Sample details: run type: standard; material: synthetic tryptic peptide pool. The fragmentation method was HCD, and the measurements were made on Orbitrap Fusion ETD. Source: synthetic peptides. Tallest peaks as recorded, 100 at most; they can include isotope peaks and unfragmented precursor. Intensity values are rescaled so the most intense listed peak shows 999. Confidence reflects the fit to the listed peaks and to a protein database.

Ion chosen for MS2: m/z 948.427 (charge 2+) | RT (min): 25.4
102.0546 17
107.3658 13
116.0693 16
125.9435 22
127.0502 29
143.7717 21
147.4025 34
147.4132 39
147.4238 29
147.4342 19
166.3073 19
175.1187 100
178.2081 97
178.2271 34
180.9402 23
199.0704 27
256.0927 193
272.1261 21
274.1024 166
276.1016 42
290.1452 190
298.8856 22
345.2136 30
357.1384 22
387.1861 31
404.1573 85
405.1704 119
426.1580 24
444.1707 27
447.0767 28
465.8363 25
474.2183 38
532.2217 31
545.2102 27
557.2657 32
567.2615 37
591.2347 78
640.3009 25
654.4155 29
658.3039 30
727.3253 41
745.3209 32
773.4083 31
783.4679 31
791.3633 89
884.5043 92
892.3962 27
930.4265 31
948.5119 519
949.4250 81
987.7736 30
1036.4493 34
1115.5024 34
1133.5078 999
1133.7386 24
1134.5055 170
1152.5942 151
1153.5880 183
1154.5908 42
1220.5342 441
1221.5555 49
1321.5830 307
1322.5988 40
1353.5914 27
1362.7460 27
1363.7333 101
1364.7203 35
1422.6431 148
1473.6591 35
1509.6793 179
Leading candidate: GSELSTTSPSGTSLADDDR [0.99]
Intensity explained: 59% | Cleavages seen: 12 of 18 | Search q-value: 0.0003 | Order not fixed by the main ion series: G1-E3, S10-G11, T12-L14, A15-D16
Matched peaks: imm E 102.0546 | b(2)-H2O 127.0502 | y(1) 175.1187 | b(3)-H2O 256.0927 | int. SPS 272.1261 | b(3) 274.1024 | y(2) 290.1452 | b(4) 387.1861 | y(3) 405.1704 | b(5) 474.2183 | y(11)++ 567.2615 | y(5) 591.2347 | b(7)-H2O 658.3039 | y(8) 892.3962 | y(10) 1036.4493 | y(11)-H2O 1115.5024 | y(11) 1133.5078 | y(11) isotope 1134.5055 | y(12) 1220.5342 | y(12) isotope 1221.5555 | y(13) 1321.5830 | y(13) isotope 1322.5988 | y(14) 1422.6431 | b(16)-H2O 1473.6591 | y(15) 1509.6793